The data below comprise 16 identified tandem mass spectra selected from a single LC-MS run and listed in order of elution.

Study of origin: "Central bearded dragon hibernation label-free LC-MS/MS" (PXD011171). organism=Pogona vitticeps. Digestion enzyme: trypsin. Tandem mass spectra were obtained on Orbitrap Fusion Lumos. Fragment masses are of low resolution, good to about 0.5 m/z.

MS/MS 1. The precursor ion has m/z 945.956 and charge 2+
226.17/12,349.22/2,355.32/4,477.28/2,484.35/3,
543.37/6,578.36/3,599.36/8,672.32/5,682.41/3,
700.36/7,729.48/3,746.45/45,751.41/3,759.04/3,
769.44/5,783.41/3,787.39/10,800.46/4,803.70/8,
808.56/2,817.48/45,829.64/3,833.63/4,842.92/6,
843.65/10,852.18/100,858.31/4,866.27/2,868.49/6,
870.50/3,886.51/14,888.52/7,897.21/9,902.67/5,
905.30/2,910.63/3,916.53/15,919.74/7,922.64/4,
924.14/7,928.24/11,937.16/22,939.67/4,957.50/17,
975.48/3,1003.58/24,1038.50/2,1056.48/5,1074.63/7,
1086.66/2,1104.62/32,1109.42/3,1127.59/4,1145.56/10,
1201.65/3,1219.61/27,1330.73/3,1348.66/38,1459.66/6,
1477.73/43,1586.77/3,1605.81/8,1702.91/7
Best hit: STPKEEDTSVAPATQSSR
Conf.: 0.99
Mods: none; Chemical formula: C76H127N23O33; Order taken from the database: P12-A13, S16-R18
Peak annotations: {"349.22": "y3", "477.28": "y4", "543.37": "b5", "578.36": "y5", "672.32": "b6", "729.48": "y7-NH3", "746.45": "y7", "769.44": "b7-H2O", "787.39": "b7", "800.46": "y8-NH3", "817.48": "y8", "852.18": "y16^2", "870.50": "b8-H2O", "888.52": "b8", "902.67": "y17^2", "916.53": "y9", "937.16": "prec-H2O^2", "957.50": "b9-H2O", "975.48": "b9", "1003.58": "y10", "1056.48": "b10-H2O", "1074.63": "b10", "1086.66": "y11-H2O", "1104.62": "y11", "1127.59": "b11-H2O", "1145.56": "b11", "1201.65": "y12-H2O", "1219.61": "y12", "1330.73": "y13-H2O", "1348.66": "y13", "1459.66": "y14-H2O", "1477.73": "y14", "1605.81": "y15", "1702.91": "y16"}

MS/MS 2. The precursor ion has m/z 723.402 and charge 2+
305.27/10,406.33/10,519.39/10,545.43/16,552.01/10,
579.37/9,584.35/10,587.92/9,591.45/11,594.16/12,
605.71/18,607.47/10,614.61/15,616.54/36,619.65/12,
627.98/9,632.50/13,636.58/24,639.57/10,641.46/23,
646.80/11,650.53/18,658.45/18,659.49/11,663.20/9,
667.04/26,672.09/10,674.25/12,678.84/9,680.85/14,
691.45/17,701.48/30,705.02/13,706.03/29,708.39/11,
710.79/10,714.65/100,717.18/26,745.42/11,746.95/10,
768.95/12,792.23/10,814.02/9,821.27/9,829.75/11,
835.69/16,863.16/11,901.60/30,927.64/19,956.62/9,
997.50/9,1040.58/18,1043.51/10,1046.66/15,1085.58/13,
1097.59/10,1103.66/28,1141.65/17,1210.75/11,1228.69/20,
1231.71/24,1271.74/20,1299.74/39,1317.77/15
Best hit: LTKSDRPELTSAK
Conf.: 0.99
Mods: none; Chemical formula: C61H108N18O22; Order taken from the database: S4-D5, P7-E8
Peak annotations: {"305.27": "y3", "406.33": "y4", "519.39": "y5", "545.43": "b5", "616.54": "y11^2", "667.04": "y12^2", "701.48": "b6", "714.65": "prec-H2O^2", "745.42": "y7", "901.60": "y8", "927.64": "b8", "1040.58": "b9", "1085.58": "y10-H2O", "1103.66": "y10", "1141.65": "b10", "1210.75": "b11-H2O", "1228.69": "b11", "1231.71": "y11", "1271.74": "a12", "1299.74": "b12"}

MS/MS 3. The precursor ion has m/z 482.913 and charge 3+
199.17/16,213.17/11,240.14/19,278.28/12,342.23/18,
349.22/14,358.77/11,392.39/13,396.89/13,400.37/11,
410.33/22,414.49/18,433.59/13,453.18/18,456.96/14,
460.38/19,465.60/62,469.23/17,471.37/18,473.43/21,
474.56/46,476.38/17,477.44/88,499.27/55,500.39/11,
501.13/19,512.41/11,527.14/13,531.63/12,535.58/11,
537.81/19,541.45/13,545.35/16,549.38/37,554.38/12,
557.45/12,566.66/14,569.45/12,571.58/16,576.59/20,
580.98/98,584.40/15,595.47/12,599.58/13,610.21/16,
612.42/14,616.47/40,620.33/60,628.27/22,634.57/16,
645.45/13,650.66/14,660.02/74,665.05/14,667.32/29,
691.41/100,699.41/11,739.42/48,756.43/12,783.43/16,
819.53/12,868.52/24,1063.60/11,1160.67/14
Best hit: KSAPDEKAAAEAMK
Conf.: 0.99
Mods: none; Chemical formula: C60H103N17O22S; Order taken from the database: A10-E11, M13-K14
Peak annotations: {"199.17": "b2-NH3", "278.28": "y2", "349.22": "y3", "410.33": "y8^2", "414.49": "b8^2", "474.56": "y9^2", "476.38": "b10-H2O^2", "499.27": "b5", "500.39": "b5 M+1", "549.38": "y5", "580.98": "y11^2", "616.47": "y12^2", "620.33": "y6", "628.27": "b6", "660.02": "y13^2", "691.41": "y7", "756.43": "b7", "819.53": "y8", "1063.60": "y10", "1160.67": "y11"}

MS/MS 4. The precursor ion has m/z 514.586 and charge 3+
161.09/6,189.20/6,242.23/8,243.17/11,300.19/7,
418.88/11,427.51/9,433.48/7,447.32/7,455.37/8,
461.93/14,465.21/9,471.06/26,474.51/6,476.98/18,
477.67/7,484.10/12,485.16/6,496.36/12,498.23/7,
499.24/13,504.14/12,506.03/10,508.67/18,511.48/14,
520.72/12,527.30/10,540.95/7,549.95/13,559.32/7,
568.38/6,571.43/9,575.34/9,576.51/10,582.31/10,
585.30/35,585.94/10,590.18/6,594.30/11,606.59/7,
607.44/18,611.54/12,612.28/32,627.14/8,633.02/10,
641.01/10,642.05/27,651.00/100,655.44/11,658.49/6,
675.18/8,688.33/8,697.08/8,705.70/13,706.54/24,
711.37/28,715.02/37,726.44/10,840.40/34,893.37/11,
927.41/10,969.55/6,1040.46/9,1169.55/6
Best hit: LKSDEDQAKHEEL
Conf.: 0.99
Mods: none; Chemical formula: C64H104N18O26; Order taken from the database: H10-L13
Peak annotations: {"242.23": "b2", "243.17": "y2-H2O or y6^3", "418.88": "y7-H2O^2", "471.06": "b12^3 or y12-H2O^3", "499.24": "b9-H2O^2", "527.30": "y4", "540.95": "y9-H2O^2", "549.95": "y9^2", "607.44": "y10^2", "651.00": "y11^2", "655.44": "y5", "688.33": "b6", "705.70": "b12^2 or y12-H2O^2", "715.02": "y12^2", "726.44": "y6", "969.55": "y8"}

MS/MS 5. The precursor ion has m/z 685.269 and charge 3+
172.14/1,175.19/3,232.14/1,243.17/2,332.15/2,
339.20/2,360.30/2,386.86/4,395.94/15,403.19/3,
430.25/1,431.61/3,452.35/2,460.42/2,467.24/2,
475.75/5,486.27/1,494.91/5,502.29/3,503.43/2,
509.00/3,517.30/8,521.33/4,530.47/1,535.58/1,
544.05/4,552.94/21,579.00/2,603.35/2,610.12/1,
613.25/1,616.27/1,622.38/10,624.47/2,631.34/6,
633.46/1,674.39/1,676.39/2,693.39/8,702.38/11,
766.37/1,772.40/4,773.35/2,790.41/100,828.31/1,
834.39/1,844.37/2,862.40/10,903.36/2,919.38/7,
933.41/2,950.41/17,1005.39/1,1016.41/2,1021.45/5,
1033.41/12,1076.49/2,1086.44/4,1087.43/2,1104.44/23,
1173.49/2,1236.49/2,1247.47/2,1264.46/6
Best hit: NSHYEAC(+57.02)GNAC(+57.02)PATC(+57.02)ADR
Conf.: 0.99
Mods: carbamidomethylation on C7, carbamidomethylation on C11 and carbamidomethylation on C15; Chemical formula: C79H120N28O31S3; Order taken from the database: N1-H3, C15-D17
Peak annotations: {"175.19": "y1", "339.20": "b3", "395.94": "y7^2", "475.75": "y8^2", "502.29": "b4", "517.30": "b9^2", "521.33": "y4", "552.94": "b10^2", "622.38": "y5", "631.34": "b5", "693.39": "y6", "702.38": "b6", "772.40": "y7-H2O", "773.35": "y7-H2O M+1", "790.41": "y7", "862.40": "b7", "919.38": "b8", "950.41": "y8", "1021.45": "y9", "1033.41": "b9", "1086.44": "b10-H2O", "1104.44": "b10", "1247.47": "b11-NH3", "1264.46": "b11"}

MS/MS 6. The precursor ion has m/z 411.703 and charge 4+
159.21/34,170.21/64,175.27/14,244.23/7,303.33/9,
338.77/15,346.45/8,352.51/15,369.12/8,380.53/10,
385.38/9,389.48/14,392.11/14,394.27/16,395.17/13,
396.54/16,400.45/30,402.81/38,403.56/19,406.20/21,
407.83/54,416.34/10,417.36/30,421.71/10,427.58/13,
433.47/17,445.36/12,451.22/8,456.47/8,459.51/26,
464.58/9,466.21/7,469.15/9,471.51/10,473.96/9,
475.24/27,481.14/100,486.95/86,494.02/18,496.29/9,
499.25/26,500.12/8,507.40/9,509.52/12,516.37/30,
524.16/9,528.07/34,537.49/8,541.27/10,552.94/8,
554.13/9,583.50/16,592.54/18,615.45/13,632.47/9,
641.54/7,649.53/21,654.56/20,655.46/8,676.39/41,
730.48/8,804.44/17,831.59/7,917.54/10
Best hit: WC(+57.02)NEHLKC(+57.02)VNKR
Conf.: 0.99
Mods: carbamidomethylation on C2 and carbamidomethylation on C8; Chemical formula: C69H110N24O19S2; Order taken from the database: none
Peak annotations: {"159.21": "immonium W", "175.27": "y1", "303.33": "y2", "338.77": "y5^2", "352.51": "y8^3", "402.81": "y6^2", "417.36": "y3", "459.51": "y7^2", "486.95": "y11^3", "516.37": "y4", "528.07": "y8^2", "592.54": "y9^2", "649.53": "y10^2", "676.39": "y5", "804.44": "y6", "917.54": "y7"}

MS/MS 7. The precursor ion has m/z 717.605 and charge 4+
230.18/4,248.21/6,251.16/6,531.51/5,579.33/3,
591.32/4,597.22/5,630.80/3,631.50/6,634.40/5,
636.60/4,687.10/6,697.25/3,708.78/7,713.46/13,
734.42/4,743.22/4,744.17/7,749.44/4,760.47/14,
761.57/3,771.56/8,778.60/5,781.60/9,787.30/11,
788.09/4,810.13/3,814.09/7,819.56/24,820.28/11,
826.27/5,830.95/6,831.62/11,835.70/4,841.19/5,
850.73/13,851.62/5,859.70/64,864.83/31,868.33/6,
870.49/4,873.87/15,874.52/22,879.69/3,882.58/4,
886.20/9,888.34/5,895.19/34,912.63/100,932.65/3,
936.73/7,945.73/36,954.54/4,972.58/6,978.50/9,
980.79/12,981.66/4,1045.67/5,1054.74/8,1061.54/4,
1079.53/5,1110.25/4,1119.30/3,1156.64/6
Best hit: TKSASGVEFATAGSSNTDTGKVHGSLETK
Conf.: 0.99
Mods: none; Chemical formula: C119H195N35O47; Order taken from the database: T1-V7, F9-A10, G13-S14, N16-D18, T19-K21, G24-E27, T28-K29
Peak annotations: {"248.21": "y2", "631.50": "b7", "634.40": "y6", "713.46": "prec-H2O^4", "744.17": "y14^2", "760.47": "b8", "761.57": "b8 M+1", "771.56": "y7", "787.30": "y15^2", "850.73": "y17-H2O^2", "859.70": "y17^2", "870.49": "y8", "874.52": "b27^3 or y27-H2O^3", "886.20": "y18-H2O^2", "895.19": "y18^2", "945.73": "y19^2", "978.50": "b10", "980.79": "y9-H2O or y20^2", "1054.74": "y21^2", "1079.53": "b11", "1119.30": "y22^2", "1156.64": "y11"}

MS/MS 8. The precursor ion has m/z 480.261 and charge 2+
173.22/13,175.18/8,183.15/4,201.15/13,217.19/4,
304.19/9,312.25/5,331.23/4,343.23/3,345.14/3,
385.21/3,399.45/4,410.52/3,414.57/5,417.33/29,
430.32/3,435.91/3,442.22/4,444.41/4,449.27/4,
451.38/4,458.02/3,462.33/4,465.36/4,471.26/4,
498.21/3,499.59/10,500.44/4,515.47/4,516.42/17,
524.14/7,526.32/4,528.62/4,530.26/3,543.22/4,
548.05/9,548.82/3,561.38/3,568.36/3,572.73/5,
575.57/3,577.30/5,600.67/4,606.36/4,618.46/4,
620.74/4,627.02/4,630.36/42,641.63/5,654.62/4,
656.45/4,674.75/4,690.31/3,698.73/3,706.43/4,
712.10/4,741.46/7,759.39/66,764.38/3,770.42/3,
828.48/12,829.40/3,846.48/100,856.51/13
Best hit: LSENVIER
Conf.: 0.99
Mods: none; Chemical formula: C40H70N12O15; Order taken from the database: none
Peak annotations: {"173.22": "a2", "175.18": "y1", "183.15": "b2-H2O", "201.15": "b2", "304.19": "y2", "312.25": "b3-H2O", "417.33": "y3", "516.42": "y4", "526.32": "b5-NH3", "543.22": "b5", "630.36": "y5", "656.45": "b6", "741.46": "y6-H2O", "759.39": "y6", "828.48": "y7-H2O", "846.48": "y7"}

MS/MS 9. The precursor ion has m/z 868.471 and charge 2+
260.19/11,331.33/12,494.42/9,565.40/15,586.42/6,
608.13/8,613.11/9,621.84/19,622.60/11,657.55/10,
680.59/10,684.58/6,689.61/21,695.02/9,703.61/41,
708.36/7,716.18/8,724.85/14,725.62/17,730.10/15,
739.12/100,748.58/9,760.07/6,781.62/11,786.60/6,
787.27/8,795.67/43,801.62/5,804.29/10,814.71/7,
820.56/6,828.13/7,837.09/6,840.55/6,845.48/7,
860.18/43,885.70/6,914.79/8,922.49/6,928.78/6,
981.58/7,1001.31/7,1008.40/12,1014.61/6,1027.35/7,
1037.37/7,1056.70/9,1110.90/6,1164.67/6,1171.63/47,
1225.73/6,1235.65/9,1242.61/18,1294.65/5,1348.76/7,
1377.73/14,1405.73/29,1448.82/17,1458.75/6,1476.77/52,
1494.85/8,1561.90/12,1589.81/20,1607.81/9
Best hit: KLSISRENQDAYAIK
Conf.: 0.99
Mods: none; Chemical formula: C75H126N22O25; Order taken from the database: S3-I4, S5-E7, N8-Q9
Peak annotations: {"260.19": "y2", "331.33": "y3", "494.42": "y4", "565.40": "y5", "586.42": "b10^2", "621.84": "b11^2", "657.55": "a6", "703.61": "b12^2", "739.12": "b13^2 or y13-H2O^2", "795.67": "b14^2 or y14-H2O^2", "922.49": "y8", "1056.70": "b9", "1171.63": "b10", "1225.73": "b11-NH3", "1242.61": "b11", "1294.65": "y11", "1377.73": "a12", "1405.73": "b12", "1458.75": "b13-H2O", "1476.77": "b13", "1494.85": "y13", "1561.90": "a14", "1589.81": "b14", "1607.81": "y14"}

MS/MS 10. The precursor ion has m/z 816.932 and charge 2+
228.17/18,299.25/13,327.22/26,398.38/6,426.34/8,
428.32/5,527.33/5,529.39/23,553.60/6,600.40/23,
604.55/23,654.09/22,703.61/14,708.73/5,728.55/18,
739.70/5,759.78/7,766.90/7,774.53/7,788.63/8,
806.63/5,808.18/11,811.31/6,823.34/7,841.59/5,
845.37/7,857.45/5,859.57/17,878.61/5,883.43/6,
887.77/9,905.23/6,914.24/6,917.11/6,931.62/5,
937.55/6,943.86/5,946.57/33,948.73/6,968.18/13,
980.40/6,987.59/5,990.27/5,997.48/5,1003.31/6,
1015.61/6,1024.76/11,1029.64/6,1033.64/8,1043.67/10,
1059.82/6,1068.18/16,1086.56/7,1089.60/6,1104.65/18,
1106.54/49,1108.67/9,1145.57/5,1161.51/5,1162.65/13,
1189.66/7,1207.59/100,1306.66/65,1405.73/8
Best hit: GGLVVTC(+57.02)SMKAPASVR
Conf.: 0.99
Mods: carbamidomethylation on C7; Chemical formula: C68H121N21O21S2; Order taken from the database: G2-L3, P12-R16
Peak annotations: {"228.17": "b3", "299.25": "a4", "327.22": "b4", "398.38": "a5", "426.34": "b5", "527.33": "b6", "529.39": "y5", "600.40": "y6", "604.55": "y11^2", "654.09": "y12^2", "703.61": "y13^2", "728.55": "y7", "774.53": "b8", "788.63": "y15^2", "808.18": "prec-H2O^2", "841.59": "y8-H2O", "859.57": "y8", "946.57": "y9", "1015.61": "b10-H2O", "1033.64": "b10", "1086.56": "b11-H2O", "1089.60": "y10-NH3", "1104.65": "b11", "1106.54": "y10", "1189.66": "y11-H2O", "1207.59": "y11", "1306.66": "y12", "1405.73": "y13"}

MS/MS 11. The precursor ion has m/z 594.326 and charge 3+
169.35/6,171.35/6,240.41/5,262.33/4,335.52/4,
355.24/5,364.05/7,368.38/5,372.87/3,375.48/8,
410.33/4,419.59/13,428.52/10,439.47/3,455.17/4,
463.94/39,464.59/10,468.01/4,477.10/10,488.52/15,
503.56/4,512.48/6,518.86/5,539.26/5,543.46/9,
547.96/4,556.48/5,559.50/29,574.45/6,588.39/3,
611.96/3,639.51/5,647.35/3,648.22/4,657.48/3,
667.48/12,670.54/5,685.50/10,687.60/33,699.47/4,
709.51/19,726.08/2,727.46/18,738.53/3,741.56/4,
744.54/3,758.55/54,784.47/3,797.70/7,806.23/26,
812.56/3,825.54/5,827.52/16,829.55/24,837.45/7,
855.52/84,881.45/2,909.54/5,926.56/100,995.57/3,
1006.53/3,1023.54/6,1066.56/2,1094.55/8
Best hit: AVTRDPSQPAAQALLSR
Conf.: 0.99
Mods: none; Chemical formula: C75H129N25O25; Order taken from the database: A1-V2, T3-D5, P6-S7, S16-R17
Peak annotations: {"171.35": "b2", "262.33": "y2", "375.48": "y3", "410.33": "b4-H2O", "419.59": "b8-H2O^2", "428.52": "b8^2 or b4", "463.94": "y9^2", "477.10": "b9^2", "488.52": "y4", "512.48": "b10^2", "543.46": "b5", "547.96": "b11^2", "559.50": "y5", "670.54": "y6-NH3", "687.60": "y6", "709.51": "b7-H2O", "727.46": "b7", "741.56": "y7-NH3", "758.55": "y7", "806.23": "y15^2", "829.55": "y8", "855.52": "b8 or y16^2", "926.56": "y9", "1023.54": "b10", "1094.55": "b11"}

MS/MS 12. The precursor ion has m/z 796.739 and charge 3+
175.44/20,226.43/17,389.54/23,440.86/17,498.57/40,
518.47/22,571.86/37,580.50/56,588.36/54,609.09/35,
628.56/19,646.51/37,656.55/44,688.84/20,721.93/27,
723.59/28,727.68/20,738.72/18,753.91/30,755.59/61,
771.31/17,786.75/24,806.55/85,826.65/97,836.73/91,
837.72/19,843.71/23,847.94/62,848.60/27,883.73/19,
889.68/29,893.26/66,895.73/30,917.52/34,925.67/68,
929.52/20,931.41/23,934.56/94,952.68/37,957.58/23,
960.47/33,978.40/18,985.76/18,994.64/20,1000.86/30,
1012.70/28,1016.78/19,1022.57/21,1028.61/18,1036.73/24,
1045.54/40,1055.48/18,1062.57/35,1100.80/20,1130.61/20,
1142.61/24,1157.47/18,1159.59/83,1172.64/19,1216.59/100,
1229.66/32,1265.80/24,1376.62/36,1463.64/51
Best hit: KLVSEVVAVSC(+57.02)GPQQC(+57.02)QETIR
Conf.: 0.99
Mods: carbamidomethylation on C11 and carbamidomethylation on C16; Chemical formula: C99H170N30O34S2; Order taken from the database: L2-V6, T19-I20
Peak annotations: {"175.44": "y1", "389.54": "y3", "518.47": "y4", "580.50": "y9^2", "609.09": "y10^2", "628.56": "a6 or y5-H2O", "646.51": "y5", "656.55": "b6", "688.84": "y11^2", "723.59": "y12-H2O^2", "755.59": "b7", "806.55": "y6", "826.65": "b8", "925.67": "b9", "934.56": "y7", "994.64": "b10-H2O", "1000.86": "b18^2", "1012.70": "b10", "1062.57": "y8", "1130.61": "y20^2", "1142.61": "y9-NH3", "1159.59": "y9", "1172.64": "b11", "1216.59": "y10", "1229.66": "b12", "1376.62": "y11", "1463.64": "y12"}

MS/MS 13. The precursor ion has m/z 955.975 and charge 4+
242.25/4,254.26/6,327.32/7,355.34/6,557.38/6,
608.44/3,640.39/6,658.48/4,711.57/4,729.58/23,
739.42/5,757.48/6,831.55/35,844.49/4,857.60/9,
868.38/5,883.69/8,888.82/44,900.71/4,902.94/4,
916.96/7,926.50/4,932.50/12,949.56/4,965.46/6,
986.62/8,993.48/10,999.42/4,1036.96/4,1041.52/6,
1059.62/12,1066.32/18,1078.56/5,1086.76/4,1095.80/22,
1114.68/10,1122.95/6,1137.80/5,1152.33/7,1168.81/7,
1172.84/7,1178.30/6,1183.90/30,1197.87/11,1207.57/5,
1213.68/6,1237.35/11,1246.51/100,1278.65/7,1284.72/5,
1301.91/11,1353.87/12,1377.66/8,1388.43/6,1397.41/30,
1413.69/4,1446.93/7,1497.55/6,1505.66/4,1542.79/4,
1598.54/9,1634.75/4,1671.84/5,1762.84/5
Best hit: ASLPSGISDTVSSQPGFGFGEKEEEAVQEKPLEATAK
Conf.: 0.99
Mods: none; Chemical formula: C166H262N42O61; Order taken from the database: A1-L3, P4-I7, S8-D9, S13-Q14, G16-F17, G18-F19, G20-E21, K22-E23, P31-K37
Peak annotations: {"254.26": "b3-H2O", "608.44": "b7-H2O", "729.58": "y7", "831.55": "y23^3", "857.60": "y8", "900.71": "y16^2", "986.62": "y9", "993.48": "y18^2", "1086.76": "y20-H2O^2", "1095.80": "y20^2", "1114.68": "y10", "1183.90": "y34^3", "1197.87": "y22^2", "1213.68": "y11", "1237.35": "y23-H2O^2", "1246.51": "y23^2", "1284.72": "y12", "1353.87": "y25^2", "1397.41": "y26^2", "1413.69": "y13", "1446.93": "y27^2", "1497.55": "y28^2", "1542.79": "y14", "1598.54": "y30^2"}

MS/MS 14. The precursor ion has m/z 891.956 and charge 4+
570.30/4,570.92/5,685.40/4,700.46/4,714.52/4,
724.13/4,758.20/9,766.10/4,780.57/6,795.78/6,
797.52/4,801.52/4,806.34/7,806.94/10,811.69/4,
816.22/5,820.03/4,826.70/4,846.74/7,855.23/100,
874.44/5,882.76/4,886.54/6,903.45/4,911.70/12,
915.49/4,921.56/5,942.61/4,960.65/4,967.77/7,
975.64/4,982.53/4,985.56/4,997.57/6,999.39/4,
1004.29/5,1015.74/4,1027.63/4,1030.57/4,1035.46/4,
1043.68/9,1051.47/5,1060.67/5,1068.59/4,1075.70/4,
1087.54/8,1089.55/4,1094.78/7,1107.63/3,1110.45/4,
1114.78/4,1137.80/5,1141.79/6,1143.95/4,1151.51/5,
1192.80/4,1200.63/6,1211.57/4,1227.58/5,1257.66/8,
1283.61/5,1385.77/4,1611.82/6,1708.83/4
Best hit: ATKSPDEGAETPVYLALLPPGAEGPHGQYVSEKR
Conf.: 0.90
Mods: none; Chemical formula: C158H246N42O52; Order taken from the database: A1-T11, P12-V13, Y14-L17, G21-E23, P25-R34
Peak annotations: {"758.20": "y14^2", "855.23": "y16^2", "911.70": "y17^2", "1087.54": "b11", "1141.79": "y21^2", "1200.63": "y10", "1257.66": "y11", "1283.61": "b13", "1611.82": "y15", "1708.83": "y16"}

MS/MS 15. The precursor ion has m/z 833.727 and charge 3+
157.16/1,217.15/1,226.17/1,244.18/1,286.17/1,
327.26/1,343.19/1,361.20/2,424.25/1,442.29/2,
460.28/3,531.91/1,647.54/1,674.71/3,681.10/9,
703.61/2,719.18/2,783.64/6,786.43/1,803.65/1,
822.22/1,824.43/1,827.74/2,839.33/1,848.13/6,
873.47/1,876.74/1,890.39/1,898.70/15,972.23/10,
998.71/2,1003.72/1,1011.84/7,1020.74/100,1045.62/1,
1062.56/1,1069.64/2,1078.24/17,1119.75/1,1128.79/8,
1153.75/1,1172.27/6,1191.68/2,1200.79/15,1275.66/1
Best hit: VGSTDPFTEC(+57.02)LTEATSPNNRFR
Conf.: 0.99
Mods: carbamidomethylation on C10; Chemical formula: C105H163N31O38S; Order taken from the database: C10-T12, E13-R22
Peak annotations: {"460.28": "b5", "681.10": "y17^3", "783.64": "y13^2", "848.13": "y14^2", "898.70": "y15^2", "972.23": "y16^2", "1020.74": "y17^2", "1078.24": "y18^2", "1128.79": "y19^2", "1172.27": "y20^2", "1191.68": "y10", "1200.79": "y21^2"}

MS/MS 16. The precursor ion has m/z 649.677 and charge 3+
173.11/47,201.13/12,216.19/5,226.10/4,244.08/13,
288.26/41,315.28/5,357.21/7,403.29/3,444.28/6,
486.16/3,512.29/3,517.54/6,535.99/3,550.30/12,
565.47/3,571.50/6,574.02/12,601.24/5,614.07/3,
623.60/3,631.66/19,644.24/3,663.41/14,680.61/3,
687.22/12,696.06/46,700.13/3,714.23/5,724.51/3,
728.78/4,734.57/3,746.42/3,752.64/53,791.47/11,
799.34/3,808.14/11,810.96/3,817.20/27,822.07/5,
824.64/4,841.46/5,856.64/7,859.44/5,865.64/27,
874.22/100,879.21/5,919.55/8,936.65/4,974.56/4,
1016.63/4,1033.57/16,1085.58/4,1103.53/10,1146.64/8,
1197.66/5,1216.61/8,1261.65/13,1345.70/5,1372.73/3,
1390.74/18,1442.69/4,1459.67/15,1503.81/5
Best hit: SINEIEDLNQKIFDLR
Conf.: 0.99
Mods: none; Chemical formula: C85H139N23O29; Order taken from the database: S1-I2, L15-R16
Peak annotations: {"173.11": "a2", "201.13": "b2", "288.26": "y2", "315.28": "b3", "403.29": "y3", "444.28": "b4", "517.54": "y8^2", "550.30": "y4", "574.02": "y9^2", "631.66": "y10^2", "663.41": "y5", "687.22": "y11-H2O^2 or y11-NH3^2", "696.06": "y11^2", "752.64": "y12^2", "791.47": "y6", "808.14": "y13-H2O^2", "817.20": "y13^2", "874.22": "y14^2", "919.55": "y7", "1033.57": "y8", "1146.64": "y9", "1261.65": "y10", "1372.73": "y11-H2O", "1390.74": "y11", "1503.81": "y12"}